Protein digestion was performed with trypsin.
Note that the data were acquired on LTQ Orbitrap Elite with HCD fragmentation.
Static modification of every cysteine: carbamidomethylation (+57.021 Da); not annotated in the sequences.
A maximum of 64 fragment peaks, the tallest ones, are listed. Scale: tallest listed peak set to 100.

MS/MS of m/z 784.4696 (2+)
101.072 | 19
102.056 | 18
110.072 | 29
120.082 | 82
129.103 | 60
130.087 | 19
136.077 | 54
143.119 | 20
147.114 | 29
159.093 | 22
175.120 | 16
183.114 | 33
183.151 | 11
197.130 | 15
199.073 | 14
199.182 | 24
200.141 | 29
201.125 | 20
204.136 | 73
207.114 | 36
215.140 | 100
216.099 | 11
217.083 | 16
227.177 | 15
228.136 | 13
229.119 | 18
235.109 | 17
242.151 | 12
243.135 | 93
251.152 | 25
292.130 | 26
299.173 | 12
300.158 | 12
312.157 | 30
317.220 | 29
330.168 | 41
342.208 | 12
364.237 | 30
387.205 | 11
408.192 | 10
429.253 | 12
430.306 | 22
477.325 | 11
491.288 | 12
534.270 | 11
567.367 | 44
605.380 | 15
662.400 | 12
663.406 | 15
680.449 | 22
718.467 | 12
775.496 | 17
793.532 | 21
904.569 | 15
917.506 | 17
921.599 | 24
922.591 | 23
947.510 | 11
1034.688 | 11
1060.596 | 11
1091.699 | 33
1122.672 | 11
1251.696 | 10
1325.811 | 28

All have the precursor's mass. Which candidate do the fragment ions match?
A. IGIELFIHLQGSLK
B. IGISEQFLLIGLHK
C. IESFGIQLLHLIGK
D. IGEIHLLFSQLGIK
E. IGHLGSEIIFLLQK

The answer is C, IESFGIQLLHLIGK. Matching b and y ions: 1 for A, 4 for B, 14 for C, 5 for D and 1 for E.

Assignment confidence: near certain
Peak identities: a2 at 215.140, b2 at 243.135, Imm-F at 120.082, y2 at 204.136, y1-H2O at 129.103, y5 at 567.367, b3 at 330.168, int SF-CO at 207.114, y10 at 1091.699, b3-H2O at 312.157, int LLH at 364.237, Imm-H at 110.072, y3 at 317.220, y1 at 147.114, y12 at 1325.811, int SFG at 292.130, int LH at 251.152, y8 at 921.599, int LL-CO at 199.182, y4 at 430.306, y6 at 680.449, y7 at 793.532, Imm-Q at 101.072, y1-NH3 at 130.087, Imm-E at 102.056, int SF at 235.109, int ES at 217.083, y12(2+) at 663.406, y8-NH3 at 904.569, int LL at 227.177, int ES-H2O at 199.073, int GIQ at 299.173, int IQ at 242.151, int LLHL at 477.325, y9 at 1034.688